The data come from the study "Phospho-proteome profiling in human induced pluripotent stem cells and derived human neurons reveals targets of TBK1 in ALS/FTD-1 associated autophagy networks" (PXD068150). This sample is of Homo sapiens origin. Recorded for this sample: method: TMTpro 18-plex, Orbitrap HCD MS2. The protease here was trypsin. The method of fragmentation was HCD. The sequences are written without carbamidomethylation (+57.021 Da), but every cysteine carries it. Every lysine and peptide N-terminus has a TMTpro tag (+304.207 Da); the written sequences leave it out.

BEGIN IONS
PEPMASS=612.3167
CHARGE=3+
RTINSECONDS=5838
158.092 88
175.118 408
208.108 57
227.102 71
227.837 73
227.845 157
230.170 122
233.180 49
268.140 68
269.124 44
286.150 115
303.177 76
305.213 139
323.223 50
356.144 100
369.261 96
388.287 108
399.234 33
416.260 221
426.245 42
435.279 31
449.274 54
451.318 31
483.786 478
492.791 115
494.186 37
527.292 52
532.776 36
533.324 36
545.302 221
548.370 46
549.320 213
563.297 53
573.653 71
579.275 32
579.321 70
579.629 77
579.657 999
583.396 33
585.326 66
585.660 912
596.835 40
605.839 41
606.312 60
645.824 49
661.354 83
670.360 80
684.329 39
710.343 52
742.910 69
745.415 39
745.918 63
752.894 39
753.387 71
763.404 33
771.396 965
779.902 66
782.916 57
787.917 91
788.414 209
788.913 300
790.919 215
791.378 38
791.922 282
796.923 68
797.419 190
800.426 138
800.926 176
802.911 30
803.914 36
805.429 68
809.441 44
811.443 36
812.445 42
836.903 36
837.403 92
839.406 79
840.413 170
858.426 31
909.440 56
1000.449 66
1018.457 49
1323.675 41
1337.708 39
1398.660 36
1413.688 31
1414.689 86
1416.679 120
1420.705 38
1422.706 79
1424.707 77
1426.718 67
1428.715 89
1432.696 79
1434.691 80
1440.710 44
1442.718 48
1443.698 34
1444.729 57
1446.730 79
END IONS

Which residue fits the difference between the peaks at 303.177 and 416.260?
The distance between the peaks is 113.083, which fits the residue mass of leucine or isoleucine (L/I), 113.084.

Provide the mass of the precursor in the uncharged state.
1833.928 Da, found by subtracting 1.00728 from the m/z and multiplying the difference by 3.

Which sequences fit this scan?
KCS[Phospho]PEEIQR, probability 0.99

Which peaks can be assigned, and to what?
- parent-H3PO4+++, 579.657
- y6, 771.396
- b3-H3PO4++, 483.786
- y1, 175.118
- y4, 545.302
- y3, 416.260
- y7-H3PO4, 840.413
- whole tag, 305.213
- y2-NH3, 286.150
- internal PEE, 356.144
- b1++, 369.261
- y1-NH3, 158.092
- b6-H3PO4++, 661.354
- y2, 303.177
- y6-H2O, 753.387
- y8-H3PO4, 1000.449
- parent-H2O+++, 606.312
- b2++, 449.274
- y4-H2O, 527.292
- b6++, 710.343
- b5++, 645.824
- b5-H3PO4++, 596.835
- b3++, 532.776
- y3-NH3, 399.234

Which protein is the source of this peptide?
Ewing's tumor-associated antigen 1 (ETAA1, Q9NY74), residues 892 to 900.

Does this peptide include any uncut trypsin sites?
1 skipped, after K1.

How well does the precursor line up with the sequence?
A theoretical m/z of 612.3175 puts the error at -1.2 ppm.

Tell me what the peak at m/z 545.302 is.
m/z 545.302, ion y4, the last 4 residues (EIQR), charge 1+.